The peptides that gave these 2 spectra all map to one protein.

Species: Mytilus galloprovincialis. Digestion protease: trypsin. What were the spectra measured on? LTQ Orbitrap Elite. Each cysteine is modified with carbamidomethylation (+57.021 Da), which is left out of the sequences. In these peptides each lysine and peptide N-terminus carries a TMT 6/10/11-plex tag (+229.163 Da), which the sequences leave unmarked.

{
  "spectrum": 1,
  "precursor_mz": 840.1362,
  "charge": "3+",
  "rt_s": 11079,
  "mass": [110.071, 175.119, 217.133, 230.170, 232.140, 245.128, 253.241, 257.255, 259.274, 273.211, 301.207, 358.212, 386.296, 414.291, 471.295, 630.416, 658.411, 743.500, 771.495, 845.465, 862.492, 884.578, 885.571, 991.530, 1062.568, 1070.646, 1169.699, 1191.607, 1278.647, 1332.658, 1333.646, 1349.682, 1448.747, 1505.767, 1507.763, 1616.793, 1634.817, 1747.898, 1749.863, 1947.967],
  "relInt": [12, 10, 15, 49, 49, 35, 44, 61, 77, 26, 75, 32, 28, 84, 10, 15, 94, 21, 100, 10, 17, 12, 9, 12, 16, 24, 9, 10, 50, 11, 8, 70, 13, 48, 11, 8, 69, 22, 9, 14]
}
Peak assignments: 175.119: y1 | 232.140: y2 | 862.492: y6 | 991.530: y7 | 1062.568: y8 | 1191.607: y9 | 1278.647: y10 | 1349.682: y11 | 1448.747: y12 | 1505.767: y13 | 1634.817: y14 | 1747.898: y15 | 301.207: b1 | 414.291: b2 | 658.411: b4 | 771.495: b5 | 884.578: b6 | 1070.646: b8 | 1169.699: b9 | 845.465: y6-NH3 | 1332.658: y11-NH3 | 1616.793: y14-H2O | 273.211: a1 | 386.296: a2 | 630.416: a4 | 743.500: a5 | 217.133: int(PF-CO) | 245.128: int(PF) | 358.212: int(LPF) | 471.295: int(LPFL) | 230.170: tag ion
Possible identities:
#1 ALPFLIEGVASEAEGTKDGR 99%

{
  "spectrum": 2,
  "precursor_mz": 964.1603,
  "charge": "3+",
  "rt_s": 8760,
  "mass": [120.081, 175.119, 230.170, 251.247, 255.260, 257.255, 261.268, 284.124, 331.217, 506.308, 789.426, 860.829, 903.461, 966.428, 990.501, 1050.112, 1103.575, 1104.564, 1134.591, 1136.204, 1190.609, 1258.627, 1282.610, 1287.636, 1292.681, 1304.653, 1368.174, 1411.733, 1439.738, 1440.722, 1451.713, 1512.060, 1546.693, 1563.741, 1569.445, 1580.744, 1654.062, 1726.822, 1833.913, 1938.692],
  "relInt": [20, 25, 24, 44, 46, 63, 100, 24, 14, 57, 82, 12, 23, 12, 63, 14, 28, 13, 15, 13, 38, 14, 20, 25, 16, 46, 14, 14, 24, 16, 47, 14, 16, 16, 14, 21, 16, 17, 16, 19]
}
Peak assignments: 175.119: y1 | 506.308: y4 | 789.426: y7 | 903.461: y8 | 990.501: y9 | 1103.575: y10 | 1190.609: y11 | 1304.653: y12 | 1451.713: y13 | 1580.744: y14 | 1439.738: b8 | 1287.636: y12-NH3 | 1563.741: y14-NH3 | 1726.822: y15-NH3 | 1292.681: b7-H2O | 331.217: a1 | 1411.733: a8 | 284.124: int(PAD) | 120.081: imm(F) | 230.170: tag ion
Possible identities:
#1 EKENTSYEFNSLSNPADFAIR 99%

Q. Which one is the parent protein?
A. Aspartate beta-hydroxylase (MGAL_10B069018, A0A8B6BDF7).

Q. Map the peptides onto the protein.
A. EKENTSYEFNSLSNPADFAIR (630-650), ALPFLIEGVASEAEGTKDGR (816-835).

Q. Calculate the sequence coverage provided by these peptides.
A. 5%, that is 41 of 900 residues.